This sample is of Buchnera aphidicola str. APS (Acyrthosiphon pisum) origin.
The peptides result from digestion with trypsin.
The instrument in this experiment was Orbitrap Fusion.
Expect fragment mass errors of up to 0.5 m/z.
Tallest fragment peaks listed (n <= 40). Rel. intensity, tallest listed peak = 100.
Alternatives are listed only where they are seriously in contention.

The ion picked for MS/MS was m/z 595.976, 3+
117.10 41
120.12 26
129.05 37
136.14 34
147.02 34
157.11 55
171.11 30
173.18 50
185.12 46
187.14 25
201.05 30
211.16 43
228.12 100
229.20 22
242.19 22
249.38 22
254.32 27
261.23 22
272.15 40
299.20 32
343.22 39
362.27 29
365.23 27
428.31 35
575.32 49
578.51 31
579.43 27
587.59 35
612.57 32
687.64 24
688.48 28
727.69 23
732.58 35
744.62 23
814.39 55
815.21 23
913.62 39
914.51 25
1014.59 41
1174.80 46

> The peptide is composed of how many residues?
The peptide is 16 residues long.

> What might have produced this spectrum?
VQALSIC(cam)TVSDHITNK
Certainty: secure, 99%
Other possibilities: none close

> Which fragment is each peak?
y1 147.02, y2 261.23, y3 362.27, y6 727.69, y7 814.39, y8 913.62, y9 1014.59, y13++ 744.62, b2 228.12, b3 299.20, y1-H2O 129.05, b2-NH3 211.16, b8-H2O++ 428.31, y10++ or b11++ 587.59, y5 or b6 612.57, y10 or b11 1174.80, y7 isotope 815.21, y8 isotope 914.51

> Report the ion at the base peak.
At m/z 228.12 the ion is b2, which denotes the first 2 residues (VQ), charge 1+.

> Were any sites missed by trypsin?
Zero missed sites.